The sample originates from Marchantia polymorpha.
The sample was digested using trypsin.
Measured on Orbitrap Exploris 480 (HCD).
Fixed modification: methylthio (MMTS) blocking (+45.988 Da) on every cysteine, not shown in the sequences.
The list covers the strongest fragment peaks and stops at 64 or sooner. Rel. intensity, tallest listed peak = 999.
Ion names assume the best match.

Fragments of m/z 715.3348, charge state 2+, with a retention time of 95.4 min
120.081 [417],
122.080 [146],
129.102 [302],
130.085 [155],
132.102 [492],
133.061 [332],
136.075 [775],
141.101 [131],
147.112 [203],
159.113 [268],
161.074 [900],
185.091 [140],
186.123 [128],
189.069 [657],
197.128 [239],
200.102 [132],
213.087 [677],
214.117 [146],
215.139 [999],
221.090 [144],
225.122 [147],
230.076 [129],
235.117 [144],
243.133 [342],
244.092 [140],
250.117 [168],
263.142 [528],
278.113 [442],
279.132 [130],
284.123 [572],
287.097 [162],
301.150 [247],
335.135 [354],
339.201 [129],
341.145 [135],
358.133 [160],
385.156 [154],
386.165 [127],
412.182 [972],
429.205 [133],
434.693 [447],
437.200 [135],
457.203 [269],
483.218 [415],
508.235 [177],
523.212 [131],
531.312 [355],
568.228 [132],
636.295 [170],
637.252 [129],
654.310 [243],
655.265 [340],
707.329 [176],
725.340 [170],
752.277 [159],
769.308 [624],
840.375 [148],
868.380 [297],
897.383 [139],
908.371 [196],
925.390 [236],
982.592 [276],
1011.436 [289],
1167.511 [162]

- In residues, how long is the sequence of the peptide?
  The peptide has 14 residues.

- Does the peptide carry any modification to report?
  No modifications to list.

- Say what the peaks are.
  132.102 (y1), 263.142 (y2), 243.133 (b2), 654.310 (b6), 725.340 (b7), 897.383 (b9), 1011.436 (b10), 1167.511 (b12), 225.122 (b2-H2O), 437.200 (b4-H2O), 508.235 (b5-H2O), 636.295 (b6-H2O), 707.329 (b7-H2O), 215.139 (a2), 244.092 (internal AGD), 284.123 (internal PDA), 287.097 (internal GDN), 358.133 (internal AGDN), 386.165 (internal DAQA), 412.182 (internal PDAQ), 483.218 (internal PDAQA)

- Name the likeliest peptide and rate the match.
  - ELPDAQAGDNVGML 0.99

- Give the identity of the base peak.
  m/z 215.139 = a2; the first 2 residues (EL), charge 1+, minus CO.

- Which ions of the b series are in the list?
  b2, b6, b7, b9, b10 and b12.

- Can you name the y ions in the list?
  y1 and y2.

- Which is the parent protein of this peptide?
  Elongation factor Tu (AXG93_1052s1180, A0A176VVX8), residues 387 to 400; it is shared, with other genes numbering 1.